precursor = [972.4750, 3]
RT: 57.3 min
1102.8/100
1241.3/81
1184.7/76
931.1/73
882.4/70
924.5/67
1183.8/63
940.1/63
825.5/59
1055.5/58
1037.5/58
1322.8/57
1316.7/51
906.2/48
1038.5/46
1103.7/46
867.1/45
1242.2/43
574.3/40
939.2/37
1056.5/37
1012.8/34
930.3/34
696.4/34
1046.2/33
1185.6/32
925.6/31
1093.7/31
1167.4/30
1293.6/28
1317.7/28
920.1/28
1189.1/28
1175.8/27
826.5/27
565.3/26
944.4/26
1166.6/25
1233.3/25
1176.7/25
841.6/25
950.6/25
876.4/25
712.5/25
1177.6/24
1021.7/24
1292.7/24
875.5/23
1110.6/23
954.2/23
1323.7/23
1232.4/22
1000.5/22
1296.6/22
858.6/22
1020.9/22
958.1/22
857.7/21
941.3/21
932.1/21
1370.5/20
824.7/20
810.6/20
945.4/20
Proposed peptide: TGLYNYYDDEKEKLQMVEMPLAHK
P(correct): 0.99
Modifications: none
Chemical formula: C130H199N31O41S2
Calculated mass: 2914.3881 Da
Explained intensity: 51%
Cleavages seen: 16 of 23
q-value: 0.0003
Source protein: Serpin H1 (Serpinh1, P19324)
Species: Mus musculus
Observed mass: 2914.403 Da
Interpreted peaks: [(565.3, "y5+"), (696.4, "y6+"), (712.5, "b6+"), (810.6, "b13++"), (825.5, "y7+"), (826.5, "y7+ isotope"), (841.6, "y14++"), (867.1, "b14++"), (875.5, "b7+"), (882.4, "y21+++"), (906.2, "y15++"), (920.1, "y22+++"), (924.5, "y8+"), (925.6, "y8+ isotope"), (931.1, "b15++"), (939.2, "y23+++"), (1046.2, "b17++"), (1055.5, "y9+"), (1056.5, "y9+ isotope"), (1102.8, "y18++"), (1110.6, "b18++"), (1166.6, "y10-NH3+"), (1183.8, "y10+"), (1241.3, "y20++"), (1296.6, "y11+"), (1316.7, "b22++"), (1322.8, "y21++")]

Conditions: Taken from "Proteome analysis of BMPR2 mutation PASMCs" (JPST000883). Source organism: Mus musculus. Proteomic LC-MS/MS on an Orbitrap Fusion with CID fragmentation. Experimental condition: material: pulmonary artery smooth muscle cells; treatment: hypoxia. Peptides were produced with trypsin as the protease. Acquisition instrument: Orbitrap Fusion ETD. Low-resolution MS/MS; allow 0.5 m/z on fragment masses.